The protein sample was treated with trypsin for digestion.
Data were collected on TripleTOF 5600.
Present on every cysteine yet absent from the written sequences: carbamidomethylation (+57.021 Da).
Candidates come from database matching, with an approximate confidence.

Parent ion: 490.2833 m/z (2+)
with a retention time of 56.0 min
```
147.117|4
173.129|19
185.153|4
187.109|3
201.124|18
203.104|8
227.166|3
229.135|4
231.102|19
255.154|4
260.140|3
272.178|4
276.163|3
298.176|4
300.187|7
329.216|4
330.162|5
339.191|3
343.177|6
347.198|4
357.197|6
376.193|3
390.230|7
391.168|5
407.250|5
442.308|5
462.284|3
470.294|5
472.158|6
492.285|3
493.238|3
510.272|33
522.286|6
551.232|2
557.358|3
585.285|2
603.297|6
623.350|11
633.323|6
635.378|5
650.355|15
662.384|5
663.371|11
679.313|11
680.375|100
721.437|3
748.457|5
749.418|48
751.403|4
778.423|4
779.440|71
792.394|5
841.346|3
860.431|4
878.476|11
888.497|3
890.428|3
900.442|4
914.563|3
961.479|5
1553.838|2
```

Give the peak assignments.
276.163 y2
347.198 y3
510.272 y4
623.350 y5
680.375 y6
779.440 y7
390.230 y7 2+
201.124 b2
300.187 b3
470.294 b5
493.238 y4-NH3
173.129 a2

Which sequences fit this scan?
{"SLVGIYATR": 0.99}

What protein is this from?
Protein RNA-directed DNA methylation 3 (RDM3, F4JW79), residues 210 to 218 (shared; other genes: 5).

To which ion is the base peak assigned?
m/z 680.375: y6, the last 6 residues (GIYATR), charge 1+.

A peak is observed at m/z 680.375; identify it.
Peak at m/z 680.375, assigned y6: the last 6 residues (GIYATR), charge 1+.

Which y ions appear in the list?
y2, y3, y4, y5, y6 and y7.